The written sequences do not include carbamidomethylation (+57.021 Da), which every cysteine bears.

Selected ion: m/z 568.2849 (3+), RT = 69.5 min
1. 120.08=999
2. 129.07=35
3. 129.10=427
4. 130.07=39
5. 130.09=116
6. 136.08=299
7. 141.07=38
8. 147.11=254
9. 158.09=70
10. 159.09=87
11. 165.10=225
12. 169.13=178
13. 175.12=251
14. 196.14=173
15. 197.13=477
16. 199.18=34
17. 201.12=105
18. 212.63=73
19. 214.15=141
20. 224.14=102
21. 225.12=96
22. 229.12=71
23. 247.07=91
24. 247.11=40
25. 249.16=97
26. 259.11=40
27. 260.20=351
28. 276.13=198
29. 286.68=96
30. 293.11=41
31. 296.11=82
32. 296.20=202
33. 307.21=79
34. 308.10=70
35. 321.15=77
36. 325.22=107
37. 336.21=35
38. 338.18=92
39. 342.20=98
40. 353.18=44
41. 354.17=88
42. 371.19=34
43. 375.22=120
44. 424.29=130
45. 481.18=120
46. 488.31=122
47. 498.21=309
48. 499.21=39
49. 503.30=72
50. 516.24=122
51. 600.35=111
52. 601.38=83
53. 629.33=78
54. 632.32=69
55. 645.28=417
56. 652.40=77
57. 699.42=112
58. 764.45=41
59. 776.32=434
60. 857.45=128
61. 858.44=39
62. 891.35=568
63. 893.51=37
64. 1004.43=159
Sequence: FQKPVVIDMFCYR
ID confidence: confident, 99%
Mods: only the fixed ones | Calculated mass: 1701.8371 Da | Matched intensity: 59%
Fragment ions:
| m/z | ion |
|---|---|
| 120.08 | F immonium |
| 136.08 | Y immonium |
| 158.09 | y(1)-NH3+ |
| 169.13 | int(PV-CO) |
| 175.12 | y(1)+ |
| 197.13 | int(PV) |
| 201.12 | int(ID-CO) |
| 229.12 | int(ID) |
| 247.07 | int(DM) |
| 259.11 | b(2)-NH3+ |
| 276.13 | b(2)+ |
| 296.20 | int(PVV) |
| 308.10 | int(FC) |
| 321.15 | y(2)-NH3+ |
| 325.22 | int(KPV) |
| 338.18 | y(2)+ |
| 424.29 | int(KPVV) |
| 481.18 | y(3)-NH3+ |
| 498.21 | y(3)+ |
| 600.35 | b(5)+ |
| 645.28 | y(4)+ |
| 699.42 | b(6)+ |
| 776.32 | y(5)+ |
| 891.35 | y(6)+ |
| 1004.43 | y(7)+ |

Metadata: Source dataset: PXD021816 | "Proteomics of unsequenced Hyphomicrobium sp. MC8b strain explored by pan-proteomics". Biological source: Hyphomicrobium sp. MC8b. The sample: strain: MC8b; material: cells; medium: mineral minimal medium; time: exponential phase; genome: PRJEB40967. Enzyme used for proteolysis: trypsin. Recorded on Q Exactive HF.